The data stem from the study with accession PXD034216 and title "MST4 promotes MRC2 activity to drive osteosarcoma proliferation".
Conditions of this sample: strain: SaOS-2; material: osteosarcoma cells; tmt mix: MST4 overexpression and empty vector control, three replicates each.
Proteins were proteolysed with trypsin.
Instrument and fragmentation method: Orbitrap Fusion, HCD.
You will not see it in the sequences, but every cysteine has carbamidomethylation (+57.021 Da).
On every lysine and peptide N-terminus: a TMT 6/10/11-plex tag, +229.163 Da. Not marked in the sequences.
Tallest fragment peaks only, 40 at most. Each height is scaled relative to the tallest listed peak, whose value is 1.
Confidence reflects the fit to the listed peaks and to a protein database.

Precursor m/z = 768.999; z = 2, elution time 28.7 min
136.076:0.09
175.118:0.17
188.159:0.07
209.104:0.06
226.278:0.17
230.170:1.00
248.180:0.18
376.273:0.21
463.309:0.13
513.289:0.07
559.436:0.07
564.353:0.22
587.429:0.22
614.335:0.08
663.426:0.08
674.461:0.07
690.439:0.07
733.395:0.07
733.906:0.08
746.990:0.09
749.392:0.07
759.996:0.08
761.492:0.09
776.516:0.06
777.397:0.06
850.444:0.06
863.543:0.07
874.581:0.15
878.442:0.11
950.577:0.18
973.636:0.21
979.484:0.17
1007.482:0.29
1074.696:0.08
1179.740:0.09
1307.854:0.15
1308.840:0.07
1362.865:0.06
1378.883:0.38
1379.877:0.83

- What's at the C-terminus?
  K = lysine.

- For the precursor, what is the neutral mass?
  It comes to 1535.983 Da, via (m/z − 1.00728) × 2.

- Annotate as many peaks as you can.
  230.17 -> whole tag; 376.27 -> y1; 463.31 -> y2; 559.44 -> a1; 564.35 -> y3; 587.43 -> b1; 663.43 -> y4; 674.46 -> b2; 760.00 -> precursor-H2O^2+; 761.49 -> b3; 776.52 -> y5; 863.54 -> y6; 874.58 -> b4; 950.58 -> y7; 973.64 -> b5; 1074.70 -> b6

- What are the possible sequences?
  * KSSLVTSK (0.99)

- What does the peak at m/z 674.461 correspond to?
  That's b2 at m/z 674.461, in other words the first 2 residues (KS), charge 1+.

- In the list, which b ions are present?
  b1, b2, b3, b4, b5 and b6.